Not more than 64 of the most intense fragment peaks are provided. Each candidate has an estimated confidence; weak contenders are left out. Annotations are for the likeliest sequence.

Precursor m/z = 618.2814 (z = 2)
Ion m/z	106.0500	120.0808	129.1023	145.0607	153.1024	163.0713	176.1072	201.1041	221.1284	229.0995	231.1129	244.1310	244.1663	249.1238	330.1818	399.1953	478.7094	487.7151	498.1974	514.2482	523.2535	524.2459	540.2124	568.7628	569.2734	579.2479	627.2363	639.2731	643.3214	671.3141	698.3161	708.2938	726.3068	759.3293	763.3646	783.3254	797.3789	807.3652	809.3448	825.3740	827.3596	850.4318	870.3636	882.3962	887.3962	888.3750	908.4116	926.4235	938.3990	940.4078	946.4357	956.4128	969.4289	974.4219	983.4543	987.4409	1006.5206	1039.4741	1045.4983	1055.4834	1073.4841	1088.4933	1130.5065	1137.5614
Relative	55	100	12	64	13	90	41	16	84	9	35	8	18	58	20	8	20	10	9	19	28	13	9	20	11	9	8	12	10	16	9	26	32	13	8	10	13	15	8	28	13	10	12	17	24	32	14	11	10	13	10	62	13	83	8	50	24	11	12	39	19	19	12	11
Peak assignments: {"y8": 987.4409, "y9 +T": 1088.4933, "b2 +FT": 249.1238, "b8": 974.4219, "y1-H2O": 129.1023, "y2-H2O": 244.1310, "y8-H2O": 969.4289, "b2-H2O": 231.1129, "b8-H2O": 956.4128, "a2": 221.1284, "a8": 946.4357, "internal FNYD": 540.2124, "imm F": 120.0808}
Best hit: FTAETFNYDK [75%]; else anything else [25%]
Measured neutral mass: 1234.548 Da

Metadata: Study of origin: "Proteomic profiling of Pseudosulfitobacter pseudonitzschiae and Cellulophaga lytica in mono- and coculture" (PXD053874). Species in the dataset: Cellulophaga lytica and Pseudosulfitobacter pseudonitzschiae. Sample conditions: material: cells from agar colonies; medium: RMAR agar (1.2% agar). The proteins had been digested by trypsin. Fragment spectra were generated by HCD and measured on Orbitrap Exploris 480.